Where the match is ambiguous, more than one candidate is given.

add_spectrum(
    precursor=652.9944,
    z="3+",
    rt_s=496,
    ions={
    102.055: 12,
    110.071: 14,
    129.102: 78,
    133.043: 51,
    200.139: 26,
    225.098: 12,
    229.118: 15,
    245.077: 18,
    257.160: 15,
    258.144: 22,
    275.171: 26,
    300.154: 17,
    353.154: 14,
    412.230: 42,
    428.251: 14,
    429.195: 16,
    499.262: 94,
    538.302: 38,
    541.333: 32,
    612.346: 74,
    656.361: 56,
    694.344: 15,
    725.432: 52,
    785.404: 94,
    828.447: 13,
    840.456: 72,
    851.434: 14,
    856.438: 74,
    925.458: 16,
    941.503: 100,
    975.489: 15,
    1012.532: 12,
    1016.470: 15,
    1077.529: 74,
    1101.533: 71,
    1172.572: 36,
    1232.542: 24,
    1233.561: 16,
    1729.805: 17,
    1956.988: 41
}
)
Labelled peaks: [(275.171, "y2"), (412.230, "y3"), (499.262, "y4"), (612.346, "y5"), (725.432, "y6"), (840.456, "y7"), (941.503, "y8"), (1101.533, "y9"), (1172.572, "y10"), (1729.805, "y15"), (428.251, "b4"), (541.333, "b5"), (656.361, "b6"), (785.404, "b7"), (856.438, "b8"), (1016.470, "b9"), (1232.542, "b11"), (129.102, "y1-H2O"), (257.160, "y2-H2O"), (258.144, "y2-NH3"), (828.447, "a8"), (225.098, "internal-SH"), (229.118, "internal-VE"), (245.077, "internal-DE"), (300.154, "internal-VEA"), (353.154, "internal-SHQ"), (429.195, "internal-EALD"), (102.055, "immonium E"), (110.071, "immonium H"), (133.043, "immonium C(cam)")]
Ranked matches:
#1 KVEALDEAC[+57.0215]TDLLSHQK | 99%
Modified residues: carbamidomethylation on C9; Theoretical neutral mass: 1955.9622 Da; Mass error: -0.4 ppm; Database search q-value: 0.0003; Order taken from the database: K1-V2, E3-A4, Q16-K17

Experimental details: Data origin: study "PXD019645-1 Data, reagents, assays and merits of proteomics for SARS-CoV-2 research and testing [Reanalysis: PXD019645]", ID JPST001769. The digestion used trypsin. Source instrument: Orbitrap Fusion Lumos.